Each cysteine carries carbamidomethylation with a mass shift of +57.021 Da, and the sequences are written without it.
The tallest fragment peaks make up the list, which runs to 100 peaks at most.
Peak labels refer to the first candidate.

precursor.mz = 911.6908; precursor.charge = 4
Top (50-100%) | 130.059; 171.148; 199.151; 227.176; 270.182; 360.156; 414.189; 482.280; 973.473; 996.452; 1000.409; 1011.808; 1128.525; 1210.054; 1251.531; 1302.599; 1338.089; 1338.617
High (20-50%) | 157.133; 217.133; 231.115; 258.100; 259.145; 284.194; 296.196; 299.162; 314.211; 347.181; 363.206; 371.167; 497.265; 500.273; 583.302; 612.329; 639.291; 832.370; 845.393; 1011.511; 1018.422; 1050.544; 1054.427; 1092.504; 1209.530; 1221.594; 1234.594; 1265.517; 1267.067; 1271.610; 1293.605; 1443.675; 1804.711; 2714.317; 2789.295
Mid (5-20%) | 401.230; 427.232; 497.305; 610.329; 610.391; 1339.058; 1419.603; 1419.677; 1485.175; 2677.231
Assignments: 1092.50 is y18++; 1267.07 is y21++; 1302.60 is y22++; 1338.09 is y23++; 270.18 is b3; 497.31 is b5; 612.33 is b6; 1293.61 is y22-H2O++; 171.15 is a2
Leading candidate: VVAINDPFIAADYASYM(+15.99)FKYDSTHGQYKGEVK, uncertain, 60%
Precursor neutral mass: 3642.734 Da

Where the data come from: Sample conditions: organism: Schwanniomyces etchellsii; strain: CECT 11406; material: yeast cells. Proteins were subjected to digestion with trypsin. Instrument: TripleTOF 6600+.